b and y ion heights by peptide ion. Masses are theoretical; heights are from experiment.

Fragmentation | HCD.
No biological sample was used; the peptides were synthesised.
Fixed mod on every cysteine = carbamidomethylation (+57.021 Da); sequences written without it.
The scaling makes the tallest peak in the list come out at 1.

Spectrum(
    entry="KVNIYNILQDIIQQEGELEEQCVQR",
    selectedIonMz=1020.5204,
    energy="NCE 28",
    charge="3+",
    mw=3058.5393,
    mz=[175.119, 303.178, 402.246, 455.298, 562.277, 601.332, 618.361, 690.335, 732.404, 752.838, 819.378, 842.475, 845.488, 906.996, 948.420, 958.572, 1061.504, 1086.631, 1201.658, 1247.568, 1314.742, 1359.674, 1376.611, 1427.826, 1504.670, 1632.728],
    intensity=[0.340, 0.429, 0.240, 0.212, 0.472, 0.509, 0.173, 0.515, 0.179, 0.125, 0.760, 0.216, 0.540, 0.131, 0.824, 0.491, 0.484, 0.150, 0.613, 1.000, 0.534, 0.201, 0.508, 0.576, 0.373, 0.139],
    annotation=["y1", "y2", "y3", "b4", "y4", "b10^2", "b5", "y5", "b6", "y12^2", "y6", "b14^2", "b7", "b15^2", "y7", "b8", "y8", "b9", "b10", "y10", "b11", "y22^2", "y11", "b12", "y12", "y13"]
)

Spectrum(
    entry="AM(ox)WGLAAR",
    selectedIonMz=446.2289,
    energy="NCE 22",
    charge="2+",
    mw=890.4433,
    mz=[175.119, 219.080, 246.156, 317.193, 337.193, 405.159, 410.710, 430.277, 462.181, 487.299, 575.265, 646.302, 673.378, 820.413],
    intensity=[0.021, 0.316, 0.017, 0.059, 0.029, 0.051, 0.151, 0.042, 0.017, 0.274, 0.009, 0.009, 1.000, 0.003],
    annotation=["y1", "b2", "y2", "y3", "y6^2", "b3", "y7^2", "y4", "b4", "y5", "b5", "b6", "y6", "y7"]
)

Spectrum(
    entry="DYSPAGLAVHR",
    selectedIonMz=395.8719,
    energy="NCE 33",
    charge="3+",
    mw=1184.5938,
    mz=[156.593, 175.119, 279.098, 312.178, 366.130, 410.743, 411.246, 482.283, 595.367, 652.389, 723.426],
    intensity=[0.051, 1.000, 0.138, 0.271, 0.057, 0.233, 0.497, 0.635, 0.176, 0.943, 0.974],
    annotation=["y2^2", "y1", "b2", "y2", "b3", "y8^2", "y3", "y4", "y5", "y6", "y7"]
)

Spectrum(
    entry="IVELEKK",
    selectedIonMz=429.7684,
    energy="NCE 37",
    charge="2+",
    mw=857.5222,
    mz=[147.113, 213.160, 275.208, 517.334, 646.377],
    intensity=[1.000, 0.325, 0.328, 0.384, 0.082],
    annotation=["y1", "b2", "y2", "y4", "y5"]
)

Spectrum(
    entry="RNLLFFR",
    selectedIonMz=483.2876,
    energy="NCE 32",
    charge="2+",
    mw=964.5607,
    mz=[175.119, 249.163, 271.151, 322.187, 384.235, 469.256, 497.319, 582.340, 644.388, 695.424, 791.456, 809.467],
    intensity=[1.000, 0.045, 0.075, 0.072, 0.138, 0.192, 0.474, 0.202, 0.913, 0.354, 0.444, 0.733],
    annotation=["y1", "b4^2", "b2", "y2", "b3", "y3", "b4", "y4", "b5", "y5", "b6", "y6"]
)

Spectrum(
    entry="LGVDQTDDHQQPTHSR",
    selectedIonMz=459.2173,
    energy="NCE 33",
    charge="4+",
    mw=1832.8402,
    mz=[171.113, 175.119, 200.109, 262.151, 270.181, 299.159, 330.834, 369.176, 385.208, 399.210, 407.518, 427.217, 441.201, 491.217, 495.747, 500.258, 522.229, 553.260, 555.247, 555.252, 574.259, 597.310, 610.774, 661.298, 782.840, 853.427, 990.486],
    intensity=[0.246, 0.093, 0.040, 0.104, 0.034, 0.119, 0.052, 0.078, 0.030, 0.176, 0.033, 0.034, 0.058, 0.032, 0.267, 0.071, 0.123, 0.207, 0.056, 0.056, 0.083, 0.635, 0.279, 0.831, 1.000, 0.137, 0.038],
    annotation=["b2", "y1", "y3^2", "y2", "b3", "y5^2", "y8^3", "y9^3", "b4", "y3", "y10^3", "y7^2", "y11^3", "b9^2", "y8^2", "y4", "y13^3", "y9^2", "b10^2", "y14^3", "y15^3", "y5", "y10^2", "y11^2", "y13^2", "y7", "y8"]
)